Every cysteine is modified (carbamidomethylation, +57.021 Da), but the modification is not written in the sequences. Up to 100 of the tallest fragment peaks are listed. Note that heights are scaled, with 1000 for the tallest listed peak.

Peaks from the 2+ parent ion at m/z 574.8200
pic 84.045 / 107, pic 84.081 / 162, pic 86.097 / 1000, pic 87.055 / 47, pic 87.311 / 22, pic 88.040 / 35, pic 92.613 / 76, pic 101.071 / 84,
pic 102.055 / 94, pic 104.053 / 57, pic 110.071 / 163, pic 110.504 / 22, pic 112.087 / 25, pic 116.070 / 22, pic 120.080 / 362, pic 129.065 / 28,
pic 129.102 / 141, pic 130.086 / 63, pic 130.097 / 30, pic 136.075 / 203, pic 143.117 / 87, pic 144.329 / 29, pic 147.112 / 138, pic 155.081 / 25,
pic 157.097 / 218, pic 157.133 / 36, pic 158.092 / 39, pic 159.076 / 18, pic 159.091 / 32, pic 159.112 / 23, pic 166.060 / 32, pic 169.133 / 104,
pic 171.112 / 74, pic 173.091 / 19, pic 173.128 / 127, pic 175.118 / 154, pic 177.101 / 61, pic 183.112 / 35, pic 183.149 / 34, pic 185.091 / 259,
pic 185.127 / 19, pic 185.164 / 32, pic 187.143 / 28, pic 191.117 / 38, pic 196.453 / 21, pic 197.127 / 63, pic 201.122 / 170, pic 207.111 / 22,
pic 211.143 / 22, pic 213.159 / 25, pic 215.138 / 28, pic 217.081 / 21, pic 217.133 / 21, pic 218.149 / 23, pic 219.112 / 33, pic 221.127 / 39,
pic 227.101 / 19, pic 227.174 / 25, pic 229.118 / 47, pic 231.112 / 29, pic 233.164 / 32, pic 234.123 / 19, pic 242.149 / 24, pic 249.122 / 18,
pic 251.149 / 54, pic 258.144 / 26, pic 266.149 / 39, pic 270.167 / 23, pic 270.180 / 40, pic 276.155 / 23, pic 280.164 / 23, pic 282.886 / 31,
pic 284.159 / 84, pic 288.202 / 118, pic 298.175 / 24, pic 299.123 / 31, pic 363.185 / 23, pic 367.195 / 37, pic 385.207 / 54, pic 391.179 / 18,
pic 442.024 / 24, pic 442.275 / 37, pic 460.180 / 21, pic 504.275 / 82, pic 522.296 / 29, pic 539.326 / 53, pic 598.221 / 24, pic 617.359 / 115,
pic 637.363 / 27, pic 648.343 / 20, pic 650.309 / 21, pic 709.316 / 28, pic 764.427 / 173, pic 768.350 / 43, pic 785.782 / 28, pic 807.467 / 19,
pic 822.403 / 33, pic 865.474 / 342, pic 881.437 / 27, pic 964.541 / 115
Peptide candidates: {"SPVTFLSELR": "99%"}
Formula: C52H85N13O16
Error: +1.5 ppm
Intensity explained: 58%
Bonds covered: 7 of 9
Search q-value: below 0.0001
Taxon: Sparus aurata
Measured neutral mass: 1147.625 Da
Stretches of unproven order: S1-P2, S7-E8
Interpreted peaks: imm(E-H2O) = 84.045, imm(L/I) = 86.097, imm(E) = 102.055, imm(R-NH3) = 112.087, imm(F) = 120.080, a2 = 157.097, y1-NH3 = 158.092, int. PV-CO = 169.133, int. VT-CO = 173.128, y1 = 175.118, int. VT-H2O = 183.112, b2 = 185.091, int. PV = 197.127, int. VT = 201.122, int. SE = 217.081, int. TF-CO = 221.127, int. TF-H2O = 231.112, int. TF = 249.122, b3-H2O = 266.149, int. PVT-H2O = 280.164, b3 = 284.159, y2 = 288.202, int. PVT = 298.175, b4-H2O = 367.195, b4 = 385.207, y4 = 504.275, y9-H2O++ = 522.296, y5 = 617.359, y6 = 764.427, y7 = 865.474, y8 = 964.541

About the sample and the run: Species sampled: Sparus aurata. Sample conditions: material: skin mucus; treatment: hypoxia. The protein sample was treated with trypsin for digestion. What were the spectra measured on? Q Exactive.